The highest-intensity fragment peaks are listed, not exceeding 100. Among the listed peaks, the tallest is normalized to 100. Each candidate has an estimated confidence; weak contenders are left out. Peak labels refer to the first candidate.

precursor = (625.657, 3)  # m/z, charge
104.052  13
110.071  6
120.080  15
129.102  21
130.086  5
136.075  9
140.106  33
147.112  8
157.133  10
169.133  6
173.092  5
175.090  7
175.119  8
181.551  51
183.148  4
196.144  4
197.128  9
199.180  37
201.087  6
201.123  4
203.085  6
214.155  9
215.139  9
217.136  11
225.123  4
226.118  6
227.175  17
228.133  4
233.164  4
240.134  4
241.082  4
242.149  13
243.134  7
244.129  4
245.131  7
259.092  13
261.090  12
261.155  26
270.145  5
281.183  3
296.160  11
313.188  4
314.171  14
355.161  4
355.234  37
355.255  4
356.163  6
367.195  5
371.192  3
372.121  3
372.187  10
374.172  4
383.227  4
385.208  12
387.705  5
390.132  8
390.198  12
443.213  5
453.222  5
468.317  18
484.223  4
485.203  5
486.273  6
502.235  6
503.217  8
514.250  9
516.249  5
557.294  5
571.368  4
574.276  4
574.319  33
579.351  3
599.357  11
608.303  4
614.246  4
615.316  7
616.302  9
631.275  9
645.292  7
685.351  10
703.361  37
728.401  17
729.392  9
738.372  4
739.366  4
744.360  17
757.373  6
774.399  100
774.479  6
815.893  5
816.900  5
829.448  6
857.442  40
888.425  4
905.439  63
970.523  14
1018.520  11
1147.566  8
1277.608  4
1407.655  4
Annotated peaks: 147.11 y1+ | 261.16 y2+ | 390.20 y3+ | 574.32 y4+ | 703.36 y5+ | 774.40 y6+ | 387.71 y6++ | 905.44 y7+ | 453.22 y7++ | 1018.52 y8+ | 1147.57 y9+ | 1407.66 y11+ | 227.18 b2+ | 355.23 b3+ | 468.32 b4+ | 599.36 b5+ | 728.40 b6+ | 857.44 b7+ | 970.52 b8+ | 129.10 y1-H2O+ | 130.09 y1-NH3+ | 244.13 y2-NH3+ | 372.19 y3-H2O+ | 557.29 y4-NH3+ | 685.35 y5-H2O+ | 757.37 y6-NH3+ | 815.89 y13-H2O++ | 199.18 a2+ | 829.45 a7+ | 173.09 int AE-CO | 175.09 int MA-CO | 201.09 int AE | 203.09 int MA | 214.16 int IQ-CO | 215.14 int EI-CO | 217.14 int LM-CO | 225.12 int EI-H2O | 241.08 int EE-H2O | 242.15 int IQ | 243.13 int EI | 245.13 int LM | 259.09 int EE | 261.09 int ME | 296.16 int EK[Propionyl]-H2O | 314.17 int EK[Propionyl] | 356.16 int LME-H2O | 367.20 int AEK[Propionyl]-H2O | 372.12 int MEE-H2O | 374.17 int LME | 385.21 int AEK[Propionyl] | 390.13 int MEE | 443.21 int EK[Propionyl]E | 486.27 int IQLM | 502.24 int QLME | 503.22 int LMEE | 514.25 int AEK[Propionyl]E | 516.25 int MAEK[Propionyl] | 104.05 immonium M
Likeliest peptide: LIQLMEEIMAEK[Propionyl]ENK [fairly high]
Elemental formula: C81H139N19O27S2 | Share of listed intensity explained: 72% | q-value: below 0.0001 | Precursor neutral mass: 1873.949 Da | Order taken from the database: none

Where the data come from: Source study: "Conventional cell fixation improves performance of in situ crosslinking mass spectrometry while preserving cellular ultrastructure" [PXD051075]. The study's record names Escherichia coli and Homo sapiens. The sample: strain: A549; material: cells; treatment: 4% formaldehyde fixation; dose: 1 mM labeling reagent; time: 30 min labeling; medium: Ham's F-12K with 10% FBS. Cleaved with trypsin. MS2 spectra: HCD, acquired on Orbitrap Eclipse.